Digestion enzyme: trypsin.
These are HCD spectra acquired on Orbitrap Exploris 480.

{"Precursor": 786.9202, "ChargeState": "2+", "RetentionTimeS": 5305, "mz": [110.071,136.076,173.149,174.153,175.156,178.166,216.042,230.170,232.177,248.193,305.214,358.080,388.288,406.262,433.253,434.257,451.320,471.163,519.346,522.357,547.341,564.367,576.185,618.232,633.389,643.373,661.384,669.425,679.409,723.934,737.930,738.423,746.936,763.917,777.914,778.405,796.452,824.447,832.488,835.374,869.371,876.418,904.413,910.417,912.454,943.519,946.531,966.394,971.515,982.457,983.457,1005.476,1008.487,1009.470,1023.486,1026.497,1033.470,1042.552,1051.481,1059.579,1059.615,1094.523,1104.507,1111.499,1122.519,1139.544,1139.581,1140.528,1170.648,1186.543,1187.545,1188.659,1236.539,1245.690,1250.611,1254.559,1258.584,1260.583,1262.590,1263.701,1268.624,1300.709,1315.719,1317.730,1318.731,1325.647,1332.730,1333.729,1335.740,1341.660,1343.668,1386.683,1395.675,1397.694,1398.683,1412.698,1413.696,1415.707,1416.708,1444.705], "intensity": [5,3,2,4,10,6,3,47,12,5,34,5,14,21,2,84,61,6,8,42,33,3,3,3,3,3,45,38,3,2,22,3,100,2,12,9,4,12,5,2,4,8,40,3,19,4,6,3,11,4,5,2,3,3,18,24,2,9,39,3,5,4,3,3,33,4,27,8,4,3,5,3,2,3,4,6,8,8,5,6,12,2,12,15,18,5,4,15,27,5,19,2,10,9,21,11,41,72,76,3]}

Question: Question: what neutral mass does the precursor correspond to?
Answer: Evaluating 2 × (m/z − 1.00728) gives 1571.826 Da.

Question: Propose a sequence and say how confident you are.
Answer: [TMTpro]-ELNY[Phospho]FAK[TMTpro] (very high, 99%)

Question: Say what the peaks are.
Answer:
y1 451.320
y2 522.357
y3 669.425
y4 912.454
y5 1026.497
y6 1139.581
b1 434.257
b2 547.341
b3 661.384
b4 904.413
b5 1051.481
b6 1122.519
y5-NH3 1009.470
b3-H2O 643.373
b5-H2O 1033.470
b6-H2O 1104.507
a1 406.262
a2 519.346
a3 633.389
a4 876.418
a5 1023.486
a6 1094.523
precursor-H3PO4++ 737.930
precursor-H2O++ 777.914
precursor-NH3++ 778.405
internal-NY[Phospho] 358.080
internal-LNY[Phospho] 471.163
internal-NY[Phospho]FA 576.185
internal-LNY[Phospho]F 618.232
immonium Y 136.076
immonium Y(ph) 216.042
whole tag 305.214

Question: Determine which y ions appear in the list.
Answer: y1, y2, y3, y4, y5 and y6.